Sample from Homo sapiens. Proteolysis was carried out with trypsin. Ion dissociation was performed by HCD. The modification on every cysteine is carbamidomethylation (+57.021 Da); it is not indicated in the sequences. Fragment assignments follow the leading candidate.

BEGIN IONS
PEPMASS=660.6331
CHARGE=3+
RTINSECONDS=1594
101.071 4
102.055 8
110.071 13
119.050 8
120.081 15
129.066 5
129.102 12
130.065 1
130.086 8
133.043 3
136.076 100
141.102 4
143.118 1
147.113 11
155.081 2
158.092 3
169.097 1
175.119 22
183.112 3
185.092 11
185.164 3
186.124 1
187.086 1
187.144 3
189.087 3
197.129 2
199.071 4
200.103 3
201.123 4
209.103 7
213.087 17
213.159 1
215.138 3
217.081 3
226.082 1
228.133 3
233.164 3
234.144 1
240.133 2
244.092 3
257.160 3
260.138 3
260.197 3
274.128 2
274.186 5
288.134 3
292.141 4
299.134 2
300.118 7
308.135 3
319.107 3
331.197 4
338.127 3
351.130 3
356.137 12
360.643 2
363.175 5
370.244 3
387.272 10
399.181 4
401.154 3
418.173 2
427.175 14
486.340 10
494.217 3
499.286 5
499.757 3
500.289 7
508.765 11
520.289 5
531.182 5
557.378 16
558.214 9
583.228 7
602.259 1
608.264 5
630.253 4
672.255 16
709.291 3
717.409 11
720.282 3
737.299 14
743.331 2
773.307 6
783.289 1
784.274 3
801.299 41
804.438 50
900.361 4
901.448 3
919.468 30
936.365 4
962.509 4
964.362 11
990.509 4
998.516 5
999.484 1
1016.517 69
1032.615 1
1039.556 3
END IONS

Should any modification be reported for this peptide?
Yes. What should be reported: oxidation on M1.

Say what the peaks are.
102.055 (Imm-E), 110.071 (Imm-H), 133.043 (Imm-C(cam)), 136.076 (Imm-Y), 155.081 (b2-CH4SO), 158.092 (y1-NH3), 175.119 (y1), 185.092 (internal-PD-CO), 185.164 (internal-VL-CO), 209.103 (internal-AH), 213.087 (internal-PD), 213.159 (internal-VL), 226.082 (internal-NE-H2O), 244.092 (internal-NE), 257.160 (y2-NH3), 274.186 (y2), 292.141 (b3-CH4SO), 300.118 (internal-PDS), 319.107 (internal-SCA), 338.127 (b3-H2O), 356.137 (b3), 363.175 (b4-CH4SO), 370.244 (y3-NH3), 387.272 (y3), 399.181 (a4), 401.154 (b7++), 418.173 (internal-SCAV), 427.175 (b4), 486.340 (y4), 494.217 (b5-CH4SO), 499.757 (y9-H2O++), 508.765 (y9++), 531.182 (internal-PDSCA), 557.378 (y5), 558.214 (b5), 630.253 (internal-PDSCAV), 672.255 (b6), 717.409 (y6), 737.299 (b7-CH4SO), 773.307 (a7), 783.289 (b7-H2O), 784.274 (b7-NH3), 801.299 (b7), 804.438 (y7), 900.361 (b8-CH4SO), 901.448 (y8-H2O), 919.468 (y8), 936.365 (a8), 964.362 (b8), 998.516 (y9-H2O), 999.484 (y9-NH3), 1016.517 (y9)

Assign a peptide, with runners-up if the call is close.
1. M(+15.99)AHAMNEYPDSCAVLVR (99%)